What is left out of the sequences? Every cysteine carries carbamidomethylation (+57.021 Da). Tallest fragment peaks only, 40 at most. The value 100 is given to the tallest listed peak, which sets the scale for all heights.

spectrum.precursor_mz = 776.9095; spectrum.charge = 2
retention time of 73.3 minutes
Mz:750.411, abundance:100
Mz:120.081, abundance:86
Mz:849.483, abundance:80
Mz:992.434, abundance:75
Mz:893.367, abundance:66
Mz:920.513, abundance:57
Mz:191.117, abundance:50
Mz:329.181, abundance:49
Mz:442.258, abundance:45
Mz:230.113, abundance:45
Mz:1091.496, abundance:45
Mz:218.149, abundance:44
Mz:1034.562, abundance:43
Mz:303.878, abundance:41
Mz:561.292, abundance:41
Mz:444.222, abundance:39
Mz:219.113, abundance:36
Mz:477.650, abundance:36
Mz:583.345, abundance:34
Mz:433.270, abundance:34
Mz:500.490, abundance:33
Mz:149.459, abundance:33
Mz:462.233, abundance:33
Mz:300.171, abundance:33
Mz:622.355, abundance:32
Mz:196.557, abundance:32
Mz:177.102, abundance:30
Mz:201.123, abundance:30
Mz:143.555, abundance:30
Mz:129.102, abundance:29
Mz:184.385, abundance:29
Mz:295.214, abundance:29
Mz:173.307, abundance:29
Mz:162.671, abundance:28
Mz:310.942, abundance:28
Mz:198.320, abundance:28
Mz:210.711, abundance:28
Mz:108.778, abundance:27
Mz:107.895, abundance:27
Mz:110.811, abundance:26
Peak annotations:
218.149 → y2 +AK
622.355 → y5 +YIQ
750.411 → y7 +GA
849.483 → y8 +V
920.513 → y9 +A
1034.562 → y10 +N
219.113 → b2 +FA
129.102 → y1-H2O
201.123 → y2-NH3
329.181 → y3-NH3
191.117 → a2
120.081 → imm(F)
Shortlist:
- FATQANAVGAYIQAK (99%)
Molecular formula: C70H109N19O21
Monoisotopic mass: 1551.8045 Da
Mass error: -0.1 ppm
Bonds covered: 7 of 14
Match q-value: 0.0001
Protein's organism: Sparus aurata
Precursor neutral mass: 1551.804 Da
Residues the ladder does not order: F1-A2, T3-A5, G9-A10, Y11-Q13, A14-K15
Probably mixed in: VGGFTVVCGDVDEAK/2 at m/z 776.87, with b5 462.233, y8 893.367, y9 992.434, y10 1091.496

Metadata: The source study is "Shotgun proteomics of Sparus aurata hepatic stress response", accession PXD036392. In terms of species, the sample is from Sparus aurata. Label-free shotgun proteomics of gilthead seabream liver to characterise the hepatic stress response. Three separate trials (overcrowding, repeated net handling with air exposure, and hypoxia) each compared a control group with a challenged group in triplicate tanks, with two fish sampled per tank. Experimental condition: material: liver; trial: net handling; time: 45 days. Proteins were proteolysed with trypsin. For these measurements the instrument was Q Exactive.